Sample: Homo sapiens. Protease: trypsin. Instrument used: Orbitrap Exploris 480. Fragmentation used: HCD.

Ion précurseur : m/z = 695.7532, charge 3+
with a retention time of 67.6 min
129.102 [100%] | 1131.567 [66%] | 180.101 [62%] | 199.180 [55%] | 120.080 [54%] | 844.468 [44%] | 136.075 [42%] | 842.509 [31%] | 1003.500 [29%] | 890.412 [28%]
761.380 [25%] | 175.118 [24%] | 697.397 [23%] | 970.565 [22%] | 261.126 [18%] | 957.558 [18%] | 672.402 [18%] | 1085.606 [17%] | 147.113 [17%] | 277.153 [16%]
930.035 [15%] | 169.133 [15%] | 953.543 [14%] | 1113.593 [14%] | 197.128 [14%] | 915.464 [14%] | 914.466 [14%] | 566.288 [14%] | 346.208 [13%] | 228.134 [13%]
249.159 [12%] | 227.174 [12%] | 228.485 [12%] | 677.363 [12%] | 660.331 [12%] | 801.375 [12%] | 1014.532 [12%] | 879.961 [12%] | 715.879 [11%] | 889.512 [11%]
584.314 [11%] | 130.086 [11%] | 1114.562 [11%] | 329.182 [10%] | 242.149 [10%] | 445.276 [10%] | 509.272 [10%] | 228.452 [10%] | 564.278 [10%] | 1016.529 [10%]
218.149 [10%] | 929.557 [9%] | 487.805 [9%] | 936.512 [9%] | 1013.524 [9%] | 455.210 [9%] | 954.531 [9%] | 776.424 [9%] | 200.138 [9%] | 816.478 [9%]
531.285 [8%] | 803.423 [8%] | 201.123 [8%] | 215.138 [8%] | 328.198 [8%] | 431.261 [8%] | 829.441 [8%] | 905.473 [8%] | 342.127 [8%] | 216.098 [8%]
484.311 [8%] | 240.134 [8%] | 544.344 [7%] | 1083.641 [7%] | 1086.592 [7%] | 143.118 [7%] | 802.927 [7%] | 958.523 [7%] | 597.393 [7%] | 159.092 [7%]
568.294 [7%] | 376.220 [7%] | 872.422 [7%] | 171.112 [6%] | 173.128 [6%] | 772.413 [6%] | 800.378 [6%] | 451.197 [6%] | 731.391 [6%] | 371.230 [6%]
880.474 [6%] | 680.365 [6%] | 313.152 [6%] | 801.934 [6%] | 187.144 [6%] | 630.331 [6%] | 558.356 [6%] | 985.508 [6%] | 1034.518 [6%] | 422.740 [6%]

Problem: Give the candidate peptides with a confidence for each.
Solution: LIKEIKNYIQGINLVQAK 99%

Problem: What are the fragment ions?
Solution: {"y1-18": 129.102, "a2": 199.180, "imm. Y": 136.075, "y8": 842.509, "y9": 970.565, "y6": 672.402, "y1": 147.113, "y16^2": 930.035, "b3-18^2": 169.133, "y9-17": 953.543, "y3": 346.208, "b2": 227.174, "y1-17": 130.086, "y3-17": 329.182, "y4": 445.276, "y2": 218.149, "y2-18": 200.138, "y2-17": 201.123, "y3-18": 328.198, "b4": 484.311, "y10": 1083.641, "b5": 597.393, "internal IKE": 371.230, "y5": 558.356}
Another precursor seems to contribute: IM(+15.99)PEDIIINCSK, charge 2, m/z 696.35; its peaks: b2 261.126, y4 451.197, y5 564.278, y6 677.363, y8 905.473, y9 1034.518, y10 1131.567